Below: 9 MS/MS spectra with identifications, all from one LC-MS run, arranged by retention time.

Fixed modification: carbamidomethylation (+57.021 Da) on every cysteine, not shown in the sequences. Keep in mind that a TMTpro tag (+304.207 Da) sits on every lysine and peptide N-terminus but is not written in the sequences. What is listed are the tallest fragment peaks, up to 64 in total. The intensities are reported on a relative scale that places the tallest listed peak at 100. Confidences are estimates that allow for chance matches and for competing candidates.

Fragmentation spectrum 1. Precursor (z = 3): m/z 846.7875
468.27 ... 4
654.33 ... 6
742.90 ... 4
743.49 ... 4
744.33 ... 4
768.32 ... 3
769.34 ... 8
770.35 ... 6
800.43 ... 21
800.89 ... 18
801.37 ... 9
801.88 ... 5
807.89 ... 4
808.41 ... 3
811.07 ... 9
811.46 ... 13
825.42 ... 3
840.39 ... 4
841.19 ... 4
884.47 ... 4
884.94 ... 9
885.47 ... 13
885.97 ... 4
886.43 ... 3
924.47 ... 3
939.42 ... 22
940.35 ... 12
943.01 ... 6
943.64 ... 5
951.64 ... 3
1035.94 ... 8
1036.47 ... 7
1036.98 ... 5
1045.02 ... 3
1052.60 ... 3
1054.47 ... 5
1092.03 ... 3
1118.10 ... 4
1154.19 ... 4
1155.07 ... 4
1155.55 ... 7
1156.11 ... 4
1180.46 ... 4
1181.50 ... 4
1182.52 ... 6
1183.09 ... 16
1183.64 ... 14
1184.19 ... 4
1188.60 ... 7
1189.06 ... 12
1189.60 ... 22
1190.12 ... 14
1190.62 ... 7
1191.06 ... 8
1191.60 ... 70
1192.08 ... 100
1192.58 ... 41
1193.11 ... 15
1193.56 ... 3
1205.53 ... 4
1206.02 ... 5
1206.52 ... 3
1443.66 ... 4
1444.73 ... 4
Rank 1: YGENGVQKDVSQSSIYR
Certainty: very high
Modifications: only the fixed ones
Formula: C98[13C]14H178N26[15N]4O36
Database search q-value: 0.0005
Ions assigned: b1 468.27 | b3 654.33 | b8^2 742.90 | b4 768.32 | b9^2 800.43 | y11^2 807.89 | b5 825.42 | y7 840.39 | b11-NH3^2 or b11-H2O^2 884.94 | b6 924.47 | y8 939.42 | y8+i 940.35 | y14^2 943.01 | b7 1052.60 | y9 1054.47 | b16^2 1183.09

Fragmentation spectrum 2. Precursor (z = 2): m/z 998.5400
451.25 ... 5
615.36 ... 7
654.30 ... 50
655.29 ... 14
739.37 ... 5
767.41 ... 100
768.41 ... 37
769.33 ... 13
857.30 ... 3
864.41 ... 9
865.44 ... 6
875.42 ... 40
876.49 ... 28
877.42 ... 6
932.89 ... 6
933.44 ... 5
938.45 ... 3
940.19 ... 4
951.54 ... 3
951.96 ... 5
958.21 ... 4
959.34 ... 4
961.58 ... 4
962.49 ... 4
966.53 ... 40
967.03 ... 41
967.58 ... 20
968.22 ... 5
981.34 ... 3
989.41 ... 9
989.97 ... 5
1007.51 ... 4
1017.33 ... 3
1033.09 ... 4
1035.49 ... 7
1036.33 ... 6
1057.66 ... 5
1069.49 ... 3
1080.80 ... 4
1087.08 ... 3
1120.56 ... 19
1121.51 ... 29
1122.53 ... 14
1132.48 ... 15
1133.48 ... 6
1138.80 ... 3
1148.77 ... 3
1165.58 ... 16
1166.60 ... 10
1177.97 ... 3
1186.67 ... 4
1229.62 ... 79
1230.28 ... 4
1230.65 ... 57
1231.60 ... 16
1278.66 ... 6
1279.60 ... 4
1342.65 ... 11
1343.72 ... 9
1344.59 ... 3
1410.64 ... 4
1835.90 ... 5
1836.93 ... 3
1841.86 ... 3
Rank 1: SFDIPPPPM[+15.9949]NEK
Certainty: very high
Modifications: oxidation on M9
Formula: C78[13C]14H144N16[15N]4O26S
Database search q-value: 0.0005
Ions assigned: y1 451.25 | y8^2 615.36 | b3 654.30 | b3+i 655.29 | a4 739.37 | b4 767.41 | b4+i 768.41 | b5 864.41 | b5+i 865.44 | a6 933.44 | y5 938.45 | b6 961.58 | precursor-H2O^2 989.41 | y6 1035.49 | y7 1132.48 | y7+i 1133.48 | y8 1229.62 | y9 1342.65 | y9+i 1343.72

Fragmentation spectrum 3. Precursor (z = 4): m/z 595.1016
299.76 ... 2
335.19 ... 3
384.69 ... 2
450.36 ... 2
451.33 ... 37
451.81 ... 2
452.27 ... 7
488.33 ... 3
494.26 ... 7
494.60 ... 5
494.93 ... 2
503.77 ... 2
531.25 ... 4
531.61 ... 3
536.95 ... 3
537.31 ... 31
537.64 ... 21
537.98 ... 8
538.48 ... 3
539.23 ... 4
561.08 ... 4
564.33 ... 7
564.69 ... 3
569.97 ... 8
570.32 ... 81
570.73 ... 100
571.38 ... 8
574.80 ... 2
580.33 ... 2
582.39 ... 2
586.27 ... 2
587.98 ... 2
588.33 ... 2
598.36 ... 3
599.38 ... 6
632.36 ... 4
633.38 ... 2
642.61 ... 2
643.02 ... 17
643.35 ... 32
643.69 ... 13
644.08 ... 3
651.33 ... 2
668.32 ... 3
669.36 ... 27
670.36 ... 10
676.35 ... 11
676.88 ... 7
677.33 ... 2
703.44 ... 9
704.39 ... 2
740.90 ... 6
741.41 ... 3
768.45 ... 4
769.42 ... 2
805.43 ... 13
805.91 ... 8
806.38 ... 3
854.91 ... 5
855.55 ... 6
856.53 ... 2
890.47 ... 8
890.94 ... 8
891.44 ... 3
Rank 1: DVIATDKEEVAFK
Certainty: very high
Modifications: only the fixed ones
Formula: C89[13C]21H180N18[15N]6O32
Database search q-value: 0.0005
Ions assigned: y1 451.33 | y2-H2O 580.33 | y2 598.36 | b3 632.36 | b3+i 633.38 | y3 669.36 | y3+i 670.36 | b7^2 676.35 | b4 703.44 | b4+i 704.39 | b8^2 740.90 | y4 768.45 | y4+i 769.42 | b9^2 805.43 | b11^2 890.94

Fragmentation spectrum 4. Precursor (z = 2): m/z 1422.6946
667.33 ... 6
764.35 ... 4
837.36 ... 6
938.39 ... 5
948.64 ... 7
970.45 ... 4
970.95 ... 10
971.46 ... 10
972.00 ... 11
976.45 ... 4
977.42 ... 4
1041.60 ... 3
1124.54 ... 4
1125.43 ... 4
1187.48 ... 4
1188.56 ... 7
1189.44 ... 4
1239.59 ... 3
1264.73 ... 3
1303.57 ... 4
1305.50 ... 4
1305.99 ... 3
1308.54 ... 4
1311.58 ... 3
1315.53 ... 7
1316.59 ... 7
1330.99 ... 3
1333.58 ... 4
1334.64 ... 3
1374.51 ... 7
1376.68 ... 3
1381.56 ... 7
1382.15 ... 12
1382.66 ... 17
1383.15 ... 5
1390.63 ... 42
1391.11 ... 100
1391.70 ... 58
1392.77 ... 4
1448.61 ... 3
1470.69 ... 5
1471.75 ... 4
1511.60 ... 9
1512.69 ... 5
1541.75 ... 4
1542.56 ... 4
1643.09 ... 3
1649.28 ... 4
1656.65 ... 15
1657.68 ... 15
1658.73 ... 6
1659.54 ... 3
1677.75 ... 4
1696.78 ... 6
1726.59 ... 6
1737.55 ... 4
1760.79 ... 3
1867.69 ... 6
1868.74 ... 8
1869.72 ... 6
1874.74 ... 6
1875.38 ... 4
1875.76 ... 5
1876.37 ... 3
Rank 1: AFNAETFTFHADM[+15.9949]CTLSEK
Certainty: high
Modifications: oxidation on M13
Formula: C113[13C]14H192N26[15N]4O39S2
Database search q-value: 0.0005
Ions assigned: y3 667.33 | b5 837.36 | b6 938.39 | y6 1041.60 | y7 1188.56 | y7+i 1189.44 | y8 1303.57 | b9-H2O 1315.53 | b9 1333.58 | b9+i 1334.64 | y9 1374.51 | b10 1470.69 | b10+i 1471.75 | y10 1511.60 | y10+i 1512.69 | b11 1541.75 | b11+i 1542.56 | b12 1656.65 | b12+i 1657.68

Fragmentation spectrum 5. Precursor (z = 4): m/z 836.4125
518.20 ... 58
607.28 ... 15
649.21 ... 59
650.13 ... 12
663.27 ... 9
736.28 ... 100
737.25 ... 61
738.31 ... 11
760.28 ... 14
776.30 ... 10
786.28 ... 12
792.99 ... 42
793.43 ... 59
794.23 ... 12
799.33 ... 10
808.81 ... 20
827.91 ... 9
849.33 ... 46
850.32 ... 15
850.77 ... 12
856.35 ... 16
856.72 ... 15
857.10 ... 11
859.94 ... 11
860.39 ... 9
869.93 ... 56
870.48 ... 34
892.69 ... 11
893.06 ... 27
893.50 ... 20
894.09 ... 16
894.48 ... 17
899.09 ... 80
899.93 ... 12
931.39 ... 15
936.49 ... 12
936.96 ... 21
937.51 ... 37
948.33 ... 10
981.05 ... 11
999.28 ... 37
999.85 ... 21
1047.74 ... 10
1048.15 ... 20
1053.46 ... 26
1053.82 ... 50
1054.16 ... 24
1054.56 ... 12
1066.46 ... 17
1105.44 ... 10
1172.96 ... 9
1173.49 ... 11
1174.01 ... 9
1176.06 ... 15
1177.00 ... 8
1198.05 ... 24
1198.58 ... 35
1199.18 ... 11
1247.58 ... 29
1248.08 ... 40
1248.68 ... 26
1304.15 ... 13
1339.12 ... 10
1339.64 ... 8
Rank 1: ALYDAELSQMQTHISDTSVVLSMDNNR
Certainty: high
Modifications: only the fixed ones
Formula: C134[13C]7H229N37[15N]2O50S2
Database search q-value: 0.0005
Ions assigned: y4 518.20 | y5 649.21 | y5+i 650.13 | y6 736.28 | y6+i 737.25 | y14^2 776.30 | y21^3 792.99 | y7 849.33 | y7+i 850.32 | y8-NH3 931.39 | y8 948.33 | b19^2 1198.58 | b20^2 1248.08 | b21^2 1304.15

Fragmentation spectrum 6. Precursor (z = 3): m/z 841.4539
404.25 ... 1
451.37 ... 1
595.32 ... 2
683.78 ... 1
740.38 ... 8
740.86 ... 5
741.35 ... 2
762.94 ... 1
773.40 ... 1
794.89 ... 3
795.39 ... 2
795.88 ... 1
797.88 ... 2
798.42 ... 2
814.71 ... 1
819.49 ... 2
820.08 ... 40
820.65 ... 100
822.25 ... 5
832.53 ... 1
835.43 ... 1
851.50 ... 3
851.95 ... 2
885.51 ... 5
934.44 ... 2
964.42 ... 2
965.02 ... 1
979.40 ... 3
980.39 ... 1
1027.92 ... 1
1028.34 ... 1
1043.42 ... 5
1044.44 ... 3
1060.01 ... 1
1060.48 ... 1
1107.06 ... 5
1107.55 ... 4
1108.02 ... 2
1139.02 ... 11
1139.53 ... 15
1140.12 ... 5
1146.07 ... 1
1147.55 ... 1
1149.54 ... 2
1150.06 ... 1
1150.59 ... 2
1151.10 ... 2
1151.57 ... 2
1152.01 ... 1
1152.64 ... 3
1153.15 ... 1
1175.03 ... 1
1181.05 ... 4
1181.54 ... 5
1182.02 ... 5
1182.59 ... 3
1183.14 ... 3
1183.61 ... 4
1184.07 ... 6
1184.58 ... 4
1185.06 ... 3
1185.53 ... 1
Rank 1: VM[+15.9949]FTEDLKLPESFDAR
Certainty: high
Modifications: oxidation on M2
Formula: C101[13C]14H182N22[15N]4O34S
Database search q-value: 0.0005
Ions assigned: y10^2 740.38 | b8^2 794.89 | b9^2 851.50 | b6 1043.42 | b6+i 1044.44 | b14^2 1139.02

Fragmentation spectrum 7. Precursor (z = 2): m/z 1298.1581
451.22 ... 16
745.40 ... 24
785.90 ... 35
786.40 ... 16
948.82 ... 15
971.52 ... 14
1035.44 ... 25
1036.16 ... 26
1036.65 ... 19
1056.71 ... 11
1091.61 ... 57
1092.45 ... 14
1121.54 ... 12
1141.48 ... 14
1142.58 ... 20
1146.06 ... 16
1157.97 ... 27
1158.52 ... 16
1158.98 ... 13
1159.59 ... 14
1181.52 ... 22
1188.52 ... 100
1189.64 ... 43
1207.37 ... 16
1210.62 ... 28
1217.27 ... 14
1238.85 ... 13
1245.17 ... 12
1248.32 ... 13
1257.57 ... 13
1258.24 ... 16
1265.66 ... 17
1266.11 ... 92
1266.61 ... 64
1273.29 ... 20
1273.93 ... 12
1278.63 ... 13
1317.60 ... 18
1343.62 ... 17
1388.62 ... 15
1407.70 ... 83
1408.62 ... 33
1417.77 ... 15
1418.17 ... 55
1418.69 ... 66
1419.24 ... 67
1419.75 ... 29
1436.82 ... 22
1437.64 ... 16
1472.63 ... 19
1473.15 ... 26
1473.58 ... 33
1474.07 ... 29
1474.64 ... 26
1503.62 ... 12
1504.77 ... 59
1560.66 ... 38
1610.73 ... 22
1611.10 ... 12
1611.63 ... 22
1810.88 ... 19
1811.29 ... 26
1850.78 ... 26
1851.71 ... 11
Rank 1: LIQNM[+15.9949]DATAEPCADFFK
Certainty: high
Modifications: oxidation on M5
Formula: C102[13C]14H181N23[15N]4O35S2
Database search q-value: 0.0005
Ions assigned: y1 451.22 | b6 1035.44 | y6 1091.61 | y6+i 1092.45 | y7 1188.52 | y7+i 1189.64 | b9 1278.63 | y8 1317.60 | y9 1388.62 | b10 1407.70 | b10+i 1408.62 | y10-NH3 1472.63 | b11 1504.77 | y11 1560.66 | b14 1850.78 | b14+i 1851.71

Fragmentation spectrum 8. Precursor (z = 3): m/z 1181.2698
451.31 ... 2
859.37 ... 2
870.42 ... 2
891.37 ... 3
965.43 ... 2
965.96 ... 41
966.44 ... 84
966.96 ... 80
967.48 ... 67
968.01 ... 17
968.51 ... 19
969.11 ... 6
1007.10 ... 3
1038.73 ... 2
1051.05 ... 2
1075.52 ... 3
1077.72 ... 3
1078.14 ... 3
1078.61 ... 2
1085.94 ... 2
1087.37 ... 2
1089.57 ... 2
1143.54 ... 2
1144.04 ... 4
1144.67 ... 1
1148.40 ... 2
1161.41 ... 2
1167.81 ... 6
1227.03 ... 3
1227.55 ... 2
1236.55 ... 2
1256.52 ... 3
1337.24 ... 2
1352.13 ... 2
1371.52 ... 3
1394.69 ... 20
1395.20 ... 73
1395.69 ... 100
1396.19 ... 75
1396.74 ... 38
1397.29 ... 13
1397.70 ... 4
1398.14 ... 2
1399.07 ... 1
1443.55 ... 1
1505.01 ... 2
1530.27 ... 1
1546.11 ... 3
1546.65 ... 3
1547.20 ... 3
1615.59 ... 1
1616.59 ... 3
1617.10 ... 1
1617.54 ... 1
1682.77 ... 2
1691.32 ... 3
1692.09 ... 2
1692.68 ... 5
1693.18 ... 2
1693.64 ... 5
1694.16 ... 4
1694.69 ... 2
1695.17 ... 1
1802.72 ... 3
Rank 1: LVNEVTEFAKTCVADESAENCDK
Certainty: high
Modifications: only the fixed ones
Formula: C132[13C]21H248N32[15N]6O52S2
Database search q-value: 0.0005
Ions assigned: y16^2 1227.03 | y8 1256.52 | y9 1371.52 | b22^2 1546.11 | y13 1802.72

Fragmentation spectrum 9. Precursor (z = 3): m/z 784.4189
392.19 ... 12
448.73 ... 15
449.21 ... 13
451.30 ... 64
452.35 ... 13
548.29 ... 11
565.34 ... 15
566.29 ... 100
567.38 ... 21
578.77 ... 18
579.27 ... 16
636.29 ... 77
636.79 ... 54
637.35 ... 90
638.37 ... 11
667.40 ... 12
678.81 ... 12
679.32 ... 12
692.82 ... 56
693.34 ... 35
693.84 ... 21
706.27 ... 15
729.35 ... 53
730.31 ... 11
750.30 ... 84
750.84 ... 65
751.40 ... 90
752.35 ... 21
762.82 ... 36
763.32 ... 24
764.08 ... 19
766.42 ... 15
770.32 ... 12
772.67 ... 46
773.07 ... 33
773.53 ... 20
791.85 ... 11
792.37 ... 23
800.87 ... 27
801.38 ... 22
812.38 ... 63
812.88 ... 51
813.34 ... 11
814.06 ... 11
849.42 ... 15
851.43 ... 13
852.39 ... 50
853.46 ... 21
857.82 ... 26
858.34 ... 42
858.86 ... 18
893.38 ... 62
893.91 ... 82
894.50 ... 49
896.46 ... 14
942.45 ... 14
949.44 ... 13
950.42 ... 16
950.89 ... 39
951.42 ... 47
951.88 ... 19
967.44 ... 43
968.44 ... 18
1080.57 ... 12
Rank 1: IIDHIMEDLDTNADK
Certainty: very high
Modifications: only the fixed ones
Formula: C89[13C]14H169N21[15N]4O34S
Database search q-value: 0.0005
Ions assigned: b4^2 392.19 | b5^2 448.73 | y1 451.30 | y1+i 452.35 | y2-H2O 548.29 | y2 566.29 | y2+i 567.38 | b7^2 578.77 | b8^2 636.29 | y3 637.35 | y3+i 638.37 | b9^2 692.82 | b10^2 750.30 | y4 751.40 | y4+i 752.35 | b11-H2O^2 791.85 | b11^2 800.87 | y5 852.39 | b12^2 858.34 | b13^2 893.91 | b5 896.46 | y6-H2O 949.44 | y6-NH3 950.42 | b14^2 951.42 | y6 967.44 | y6+i 968.44 | y7 1080.57

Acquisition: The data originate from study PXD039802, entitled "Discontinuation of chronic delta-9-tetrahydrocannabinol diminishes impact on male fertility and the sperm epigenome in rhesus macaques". Derived from Macaca mulatta. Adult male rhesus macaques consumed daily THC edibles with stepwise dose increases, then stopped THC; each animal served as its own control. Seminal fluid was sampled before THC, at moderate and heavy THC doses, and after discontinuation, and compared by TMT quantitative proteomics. Seminal fluid proteins digested on S-Trap micro with trypsin, labelled with TMTpro 18-plex in two plexes with pooled references; 2D reversed-phase fractionation (20 fractions), 140-min LC, Orbitrap Fusion SPS-MS3. Sample conditions: run type: fraction series; material: seminal fluid; mixed conditions: pre-THC, moderate THC, heavy THC and post-discontinuation samples plus pooled reference. The enzyme used for digestion was trypsin. MS instrument: Orbitrap Fusion. Fragments were measured at unit resolution, so match them within 0.5 m/z.